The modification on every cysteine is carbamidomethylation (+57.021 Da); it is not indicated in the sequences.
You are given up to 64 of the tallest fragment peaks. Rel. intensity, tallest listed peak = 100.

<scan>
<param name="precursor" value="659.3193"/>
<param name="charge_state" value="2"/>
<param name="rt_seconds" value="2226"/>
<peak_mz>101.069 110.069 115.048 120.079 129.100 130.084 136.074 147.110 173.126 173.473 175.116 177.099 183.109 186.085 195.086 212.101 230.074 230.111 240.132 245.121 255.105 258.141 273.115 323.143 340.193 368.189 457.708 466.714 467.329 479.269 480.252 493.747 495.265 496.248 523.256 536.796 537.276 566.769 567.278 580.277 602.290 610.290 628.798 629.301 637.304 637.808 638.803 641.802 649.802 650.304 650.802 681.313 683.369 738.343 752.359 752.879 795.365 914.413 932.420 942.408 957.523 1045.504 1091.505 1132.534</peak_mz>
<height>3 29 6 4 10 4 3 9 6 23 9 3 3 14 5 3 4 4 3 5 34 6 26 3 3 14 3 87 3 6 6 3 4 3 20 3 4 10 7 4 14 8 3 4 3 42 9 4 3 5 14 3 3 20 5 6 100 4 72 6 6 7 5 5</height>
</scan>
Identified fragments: 175.116 y1; 496.248 y4; 610.290 y6; 738.343 y8; 795.365 y9; 932.420 y10; 466.714 y10(2+); 1045.504 y11; 1132.534 y12; 566.769 y12(2+); 602.290 y13(2+); 115.048 b1; 186.085 b2; 273.115 b3; 523.256 b5; 580.277 b6; 914.413 y10-18; 457.708 y10-18(2+); 255.105 b3-18; 368.189 b4-18; 245.121 a3; 495.265 a5; 650.304 p-18(2+); 650.802 p-17(2+); 195.086 int. HG; 323.143 int. HGGA; 110.069 imm(H); 136.074 imm(Y)
Call: (+43.01)-AASIHGGAGGYGTR
Match confidence: 0.85
Close rivals: other - 0.15
Calculated mass: 1316.6222 Da | Precursor mass error: +1.4 ppm | Share of listed intensity explained: 70% | Bond coverage: 9 of 13 | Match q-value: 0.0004 | Protein: Type I cytoskeletal 18 (ROHU_030168, A0A498L7I0) | Species: Labeo rohita | Observed mass: 1316.624 Da | Order not fixed by the main ion series: G7-A8, Y11-T13

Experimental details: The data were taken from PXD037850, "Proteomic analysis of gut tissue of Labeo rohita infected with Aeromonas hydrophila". The sample comes from Labeo rohita. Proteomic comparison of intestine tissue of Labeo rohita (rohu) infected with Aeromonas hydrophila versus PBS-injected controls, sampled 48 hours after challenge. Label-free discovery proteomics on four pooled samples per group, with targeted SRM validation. Sample details: material: intestine tissue; treatment: vehicle (PBS injection); time: 48 hours post infection. The peptides result from digestion with trypsin. Acquisition: HCD on Orbitrap Fusion.